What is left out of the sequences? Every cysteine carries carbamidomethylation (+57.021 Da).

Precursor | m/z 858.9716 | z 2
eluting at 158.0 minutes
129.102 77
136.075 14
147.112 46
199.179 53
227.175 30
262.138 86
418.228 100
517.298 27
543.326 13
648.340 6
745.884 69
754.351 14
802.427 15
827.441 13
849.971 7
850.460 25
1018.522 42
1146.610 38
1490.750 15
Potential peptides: {"ILTGWKQELMVGVDK": "99%"}
Mods: none | Mass error: +0.4 ppm | Matched intensity: 92% | Bond coverage: 9 of 14 | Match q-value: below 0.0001 | Protein match: RNA polymerase-binding transcription factor DksA (dksA, Q88DX5) | Species: Pseudomonas putida | Observed mass: 1715.929 Da
Fragment ions:
| m/z | ion |
|---|---|
| 147.112 | y1 |
| 262.138 | y2 |
| 418.228 | y4 |
| 517.298 | y5 |
| 648.340 | y6 |
| 1018.522 | y9 |
| 1146.610 | y10 |
| 1490.750 | y13 |
| 745.884 | y13^2 |
| 802.427 | y14^2 |
| 227.175 | b2 |
| 129.102 | y1-18 |
| 199.179 | a2 |
| 849.971 | parent-18^2 |
| 850.460 | parent-17^2 |

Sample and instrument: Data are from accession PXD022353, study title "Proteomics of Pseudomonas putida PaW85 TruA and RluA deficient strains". The biological source of the sample is Pseudomonas putida KT2440. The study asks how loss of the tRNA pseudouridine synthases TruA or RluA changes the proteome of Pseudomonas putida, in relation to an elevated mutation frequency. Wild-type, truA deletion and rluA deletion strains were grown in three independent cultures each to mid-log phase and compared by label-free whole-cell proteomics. Sample details: strain: PaW85 (KT2440 isogenic); material: whole cells; genotype: rluA deletion; medium: M9 glucose + casamino acids; time: mid-log phase. Enzymatic digestion was performed using trypsin. The instrument was LTQ Orbitrap XL.